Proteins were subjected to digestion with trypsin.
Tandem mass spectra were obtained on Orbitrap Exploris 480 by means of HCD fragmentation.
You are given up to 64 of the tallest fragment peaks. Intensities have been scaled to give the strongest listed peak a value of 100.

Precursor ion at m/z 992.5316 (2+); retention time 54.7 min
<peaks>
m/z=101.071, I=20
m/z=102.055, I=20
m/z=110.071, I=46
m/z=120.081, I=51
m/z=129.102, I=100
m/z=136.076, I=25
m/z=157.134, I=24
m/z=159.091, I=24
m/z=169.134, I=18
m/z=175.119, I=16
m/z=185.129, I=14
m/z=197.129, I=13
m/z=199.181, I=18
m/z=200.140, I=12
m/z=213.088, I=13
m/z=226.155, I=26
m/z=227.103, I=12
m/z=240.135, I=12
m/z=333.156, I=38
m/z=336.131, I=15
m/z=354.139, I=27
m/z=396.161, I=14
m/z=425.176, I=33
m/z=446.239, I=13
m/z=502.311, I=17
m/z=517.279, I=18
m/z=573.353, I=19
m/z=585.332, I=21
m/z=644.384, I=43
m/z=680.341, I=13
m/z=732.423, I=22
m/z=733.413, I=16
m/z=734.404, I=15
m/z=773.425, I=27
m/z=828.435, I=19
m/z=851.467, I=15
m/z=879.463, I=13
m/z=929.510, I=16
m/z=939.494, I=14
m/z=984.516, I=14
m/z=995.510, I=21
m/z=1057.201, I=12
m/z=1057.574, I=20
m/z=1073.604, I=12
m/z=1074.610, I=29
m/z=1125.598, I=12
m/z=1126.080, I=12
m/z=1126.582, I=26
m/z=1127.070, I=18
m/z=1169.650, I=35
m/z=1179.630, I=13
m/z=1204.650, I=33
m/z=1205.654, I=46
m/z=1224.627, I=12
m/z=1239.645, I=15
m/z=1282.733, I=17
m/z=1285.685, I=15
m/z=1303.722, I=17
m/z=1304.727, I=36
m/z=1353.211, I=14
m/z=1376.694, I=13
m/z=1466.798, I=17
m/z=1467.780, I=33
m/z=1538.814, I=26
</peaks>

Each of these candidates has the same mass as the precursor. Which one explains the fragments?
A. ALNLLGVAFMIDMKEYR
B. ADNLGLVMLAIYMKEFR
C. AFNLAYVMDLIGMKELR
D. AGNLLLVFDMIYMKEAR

C. For the b and y ions, the match counts are 2 for A, 1 for B, 11 for C and 1 for D.

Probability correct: 90%
Peak annotations: 175.119 (y1); 733.413 (y6); 1074.610 (y9); 1205.654 (y10); 1304.727 (y11); 1467.780 (y12); 1538.814 (y13); 333.156 (b3); 446.239 (b4); 517.279 (b5); 680.341 (b6); 1057.574 (y9-NH3); 102.055 (E immonium); 120.081 (F immonium); 136.076 (Y immonium)